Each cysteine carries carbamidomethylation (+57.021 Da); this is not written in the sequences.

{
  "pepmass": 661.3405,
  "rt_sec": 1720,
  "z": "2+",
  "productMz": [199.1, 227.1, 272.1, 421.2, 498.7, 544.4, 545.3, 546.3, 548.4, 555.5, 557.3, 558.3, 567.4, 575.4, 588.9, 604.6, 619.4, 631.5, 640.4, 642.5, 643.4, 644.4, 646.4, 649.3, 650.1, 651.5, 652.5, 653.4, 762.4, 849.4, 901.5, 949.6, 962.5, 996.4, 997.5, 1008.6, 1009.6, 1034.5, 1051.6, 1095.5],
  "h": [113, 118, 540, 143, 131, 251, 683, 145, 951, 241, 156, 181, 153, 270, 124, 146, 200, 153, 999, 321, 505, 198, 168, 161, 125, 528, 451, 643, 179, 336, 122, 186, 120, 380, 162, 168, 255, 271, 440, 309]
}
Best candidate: IIVFSGFHGCGK
Match probability: 0.99
Also possible: none in contention
Molecular formula: C61H92N16O15S
Calculated monoisotopic mass: 1320.6649 Da
Error: +1.2 ppm
Explained intensity: 27%
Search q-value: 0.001
Source protein: Tuzin (Tb04.26G5.90, Q585L1)
Protein positions: 412-423
Species: Trypanosoma brucei
Measured neutral mass: 1320.666 Da
Fragment ions: a2 = 199.1, b2 = 227.1, y4 = 421.2, y9^2 = 498.7, y10^2 = 548.4, y5 = 558.3, y7 = 762.4, y8 = 849.4, b8 = 901.5, y9 = 996.4, y9 M+1 = 997.5, y10 = 1095.5

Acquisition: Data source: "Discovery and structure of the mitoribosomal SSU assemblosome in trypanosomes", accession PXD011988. Taxonomy: Trypanosoma brucei brucei TREU927. The peptides come from proteins digested with trypsin. Data acquired on LTQ Orbitrap Elite. Fragments were measured at unit resolution, so match them within 0.5 m/z.